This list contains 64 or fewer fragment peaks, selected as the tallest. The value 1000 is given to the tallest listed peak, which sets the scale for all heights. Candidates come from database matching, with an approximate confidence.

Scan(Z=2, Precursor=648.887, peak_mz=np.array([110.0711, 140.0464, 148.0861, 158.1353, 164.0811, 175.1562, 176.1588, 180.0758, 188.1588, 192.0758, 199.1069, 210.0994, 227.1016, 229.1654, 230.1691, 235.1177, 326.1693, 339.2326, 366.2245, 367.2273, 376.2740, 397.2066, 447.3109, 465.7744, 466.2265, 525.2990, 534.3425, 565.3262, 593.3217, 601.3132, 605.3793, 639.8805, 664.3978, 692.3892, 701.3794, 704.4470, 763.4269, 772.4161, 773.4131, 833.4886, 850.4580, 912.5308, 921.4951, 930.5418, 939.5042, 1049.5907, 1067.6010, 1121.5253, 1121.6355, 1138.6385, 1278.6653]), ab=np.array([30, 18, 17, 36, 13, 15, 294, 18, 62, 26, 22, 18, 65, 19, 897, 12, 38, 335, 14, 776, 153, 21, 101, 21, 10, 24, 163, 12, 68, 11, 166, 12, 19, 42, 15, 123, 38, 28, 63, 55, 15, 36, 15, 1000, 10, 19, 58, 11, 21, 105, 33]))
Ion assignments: 110.0711 -> imm. H, 199.1069 -> int(PE-CO), 227.1016 -> int(PE), 230.1691 -> tag ion, 326.1693 -> int(PEV), 339.2326 -> a1, 367.2273 -> b1, 376.2740 -> y1, 397.2066 -> int(PEVA), 447.3109 -> y2, 465.7744 -> y7(2+), 534.3425 -> y3, 565.3262 -> a3, 593.3217 -> b3, 605.3793 -> y4, 639.8805 -> precursor-H2O(2+), 664.3978 -> a4, 692.3892 -> b4, 704.4470 -> y5, 763.4269 -> b5, 833.4886 -> y6, 850.4580 -> b6, 912.5308 -> y7-H2O, 921.4951 -> b7, 930.5418 -> y7
Best match: (+229.16)-HPEVASAK(+229.16)
Confidence: 99%
Chemical formula: C52[13C]8H99N13[15N]2O16 | Monoisotopic mass: 1295.7603 Da | Share of listed intensity explained: 81% | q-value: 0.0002 | Taxon: Nematostella vectensis

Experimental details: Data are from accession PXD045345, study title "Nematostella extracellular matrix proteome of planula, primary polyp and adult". Source species: Nematostella vectensis. Proteins were subjected to digestion with trypsin. Data were collected on Q Exactive.